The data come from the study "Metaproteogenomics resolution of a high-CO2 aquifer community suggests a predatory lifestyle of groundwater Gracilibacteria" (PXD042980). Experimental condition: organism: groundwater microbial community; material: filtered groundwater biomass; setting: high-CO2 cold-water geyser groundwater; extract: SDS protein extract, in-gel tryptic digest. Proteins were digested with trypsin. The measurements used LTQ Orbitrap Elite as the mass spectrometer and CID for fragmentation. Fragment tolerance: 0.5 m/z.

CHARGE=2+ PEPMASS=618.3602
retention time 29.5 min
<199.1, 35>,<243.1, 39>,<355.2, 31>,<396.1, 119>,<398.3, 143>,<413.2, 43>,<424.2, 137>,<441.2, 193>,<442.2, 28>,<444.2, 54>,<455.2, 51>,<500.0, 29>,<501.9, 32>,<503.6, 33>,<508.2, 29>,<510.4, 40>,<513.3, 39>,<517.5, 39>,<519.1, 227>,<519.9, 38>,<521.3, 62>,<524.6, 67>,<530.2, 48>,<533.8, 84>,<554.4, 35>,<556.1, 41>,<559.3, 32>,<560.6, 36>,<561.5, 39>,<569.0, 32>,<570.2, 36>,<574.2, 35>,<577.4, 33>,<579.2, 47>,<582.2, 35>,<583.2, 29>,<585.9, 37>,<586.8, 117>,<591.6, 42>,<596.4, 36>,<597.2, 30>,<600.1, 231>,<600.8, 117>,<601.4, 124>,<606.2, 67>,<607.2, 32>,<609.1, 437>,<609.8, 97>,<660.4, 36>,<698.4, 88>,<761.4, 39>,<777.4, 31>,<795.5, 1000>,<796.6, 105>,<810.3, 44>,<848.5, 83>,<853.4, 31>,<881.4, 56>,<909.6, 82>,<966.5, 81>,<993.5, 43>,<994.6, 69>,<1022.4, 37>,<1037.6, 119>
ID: VVAGNPPAAAQIK
Match probability: 0.99
Could also be: n/a
Modified residues: none | Molecular formula: C55H94N16O16 | Calculated monoisotopic mass: 1234.7034 Da | Mass error: +2.0 ppm | Share of listed intensity explained: 52% | Observed mass: 1234.706 Da | Residues the ladder does not order: Q11-K13
Ion assignments: {"199.1": "b2", "398.3": "y8++", "413.2": "a5", "424.2": "b5-NH3", "441.2": "b5", "513.3": "y5-NH3", "521.3": "b6-NH3", "530.2": "y5", "601.4": "y6", "609.1": "precursor-H2O++", "698.4": "y7", "795.5": "y8", "796.6": "y8 isotope", "848.5": "b10", "909.6": "y9", "966.5": "y10", "1037.6": "y11"}